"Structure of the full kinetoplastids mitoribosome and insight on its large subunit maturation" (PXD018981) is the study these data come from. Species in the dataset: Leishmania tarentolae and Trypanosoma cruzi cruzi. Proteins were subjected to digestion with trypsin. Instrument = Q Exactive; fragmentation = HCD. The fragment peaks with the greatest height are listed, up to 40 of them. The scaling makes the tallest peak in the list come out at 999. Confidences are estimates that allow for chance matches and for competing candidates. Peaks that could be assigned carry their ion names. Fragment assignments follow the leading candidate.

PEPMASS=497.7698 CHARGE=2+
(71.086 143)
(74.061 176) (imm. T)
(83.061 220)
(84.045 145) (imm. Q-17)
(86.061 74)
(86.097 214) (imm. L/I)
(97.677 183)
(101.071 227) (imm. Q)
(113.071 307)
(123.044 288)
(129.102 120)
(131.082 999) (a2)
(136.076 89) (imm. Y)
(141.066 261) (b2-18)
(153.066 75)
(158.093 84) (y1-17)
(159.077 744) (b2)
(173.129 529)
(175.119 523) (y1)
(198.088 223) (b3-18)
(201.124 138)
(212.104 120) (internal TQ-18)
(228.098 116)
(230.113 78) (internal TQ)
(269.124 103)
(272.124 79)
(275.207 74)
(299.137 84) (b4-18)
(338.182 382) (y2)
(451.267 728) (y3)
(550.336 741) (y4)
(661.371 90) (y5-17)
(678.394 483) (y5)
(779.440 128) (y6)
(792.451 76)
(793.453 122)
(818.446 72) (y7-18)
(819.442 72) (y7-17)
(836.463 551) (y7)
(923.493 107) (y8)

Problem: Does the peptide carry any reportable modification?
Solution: Nope.

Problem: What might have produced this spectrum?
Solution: ASGTQVLYR
How sure: 0.99

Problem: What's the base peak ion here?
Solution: The ion a2 gives the peak at m/z 131.082; it corresponds to the first 2 residues (AS), charge 1+, minus CO.

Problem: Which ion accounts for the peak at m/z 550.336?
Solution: The peak at m/z 550.336 belongs to y4, i.e. the last 4 residues (VLYR), charge 1+.